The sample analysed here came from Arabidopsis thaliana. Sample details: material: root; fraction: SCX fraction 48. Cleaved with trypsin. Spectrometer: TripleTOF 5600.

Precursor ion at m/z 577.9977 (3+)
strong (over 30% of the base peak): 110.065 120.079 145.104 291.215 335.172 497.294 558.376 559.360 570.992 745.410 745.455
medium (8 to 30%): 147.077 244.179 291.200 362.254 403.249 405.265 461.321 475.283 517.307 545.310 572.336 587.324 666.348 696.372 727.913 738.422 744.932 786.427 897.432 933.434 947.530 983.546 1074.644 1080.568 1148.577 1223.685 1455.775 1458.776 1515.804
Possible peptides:
1. [iTRAQ4plex]-VPPAC[Methylthio]PFK[iTRAQ4plex]PVAK[iTRAQ4plex], strong, 90%
Formula: C73[13C]9H134N17[15N]3O16S2
Calculated monoisotopic mass: 1730.9941 Da
Precursor error: -13.2 ppm
Matched intensity: 29%
Backbone bonds with an ion: 6 of 11
Neutral mass: 1730.971 Da
Order not fixed by the main ion series: P2-A4, C5-K8
Annotated peaks: y1 = 291.215, y2 = 362.254, y3 = 461.321, y4 = 558.376, y8 = 1223.685, y11++ = 744.932, b1 = 244.179, prec-NH3+++ = 572.336, imm. F = 120.079